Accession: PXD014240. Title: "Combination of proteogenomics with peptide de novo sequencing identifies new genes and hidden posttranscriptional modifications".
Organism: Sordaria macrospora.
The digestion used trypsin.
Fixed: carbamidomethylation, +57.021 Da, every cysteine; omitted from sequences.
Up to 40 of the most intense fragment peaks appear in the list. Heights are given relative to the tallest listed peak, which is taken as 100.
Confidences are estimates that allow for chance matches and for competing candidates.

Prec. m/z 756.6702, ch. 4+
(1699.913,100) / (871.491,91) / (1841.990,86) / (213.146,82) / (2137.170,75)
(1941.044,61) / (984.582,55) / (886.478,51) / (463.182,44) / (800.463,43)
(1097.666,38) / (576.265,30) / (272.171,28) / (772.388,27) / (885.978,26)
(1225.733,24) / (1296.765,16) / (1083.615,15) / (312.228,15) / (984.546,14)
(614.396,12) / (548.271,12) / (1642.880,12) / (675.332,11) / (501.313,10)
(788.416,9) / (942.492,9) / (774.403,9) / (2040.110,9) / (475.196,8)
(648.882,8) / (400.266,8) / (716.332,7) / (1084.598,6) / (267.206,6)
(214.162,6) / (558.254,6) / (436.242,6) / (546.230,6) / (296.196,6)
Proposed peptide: VLVPSYDLPVVAAGW[+31.9898]QAQLIAGELTKPR (0.85)
Modifications: dioxidation on W15
Molecular formula: C139H223N35O40
Theoretical neutral mass: 3022.6492 Da
Precursor error: +0.8 ppm
Cleavages seen: 19 of 27
Protein: Pyrroloquinoline quinone-dependent pyranose dehydrogenase beta-propeller domain-containing protein (SMACR_09305, A0A8S8ZWW0)
Measured neutral mass: 3022.652 Da
Order not fixed by the main ion series: V1-V3, P4-D7, W15-Q16, G22-E23, P27-R28
Ions assigned:
| m/z | ion |
|---|---|
| 272.171 | y2 |
| 400.266 | y3 |
| 501.313 | y4 |
| 614.396 | y5 |
| 800.463 | y7 |
| 871.491 | y8 |
| 984.582 | y9 |
| 1097.666 | y10 |
| 1225.733 | y11 |
| 1296.765 | y12 |
| 648.882 | y12++ |
| 1642.880 | y14 |
| 1699.913 | y15 |
| 885.978 | y16++ |
| 1841.990 | y17 |
| 1941.044 | y18 |
| 2137.170 | y20 |
| 312.228 | b3 |
| 774.403 | b7 |
| 984.546 | b9 |
| 1083.615 | b10 |
| 296.196 | int. PVV |
| 463.182 | int. PSYD |
| 475.196 | int. AGW[+31.9898]Q |
| 546.230 | int. W[+31.9898]QAQ |
| 576.265 | int. PSYDL |
| 886.478 | y16++ M+1 |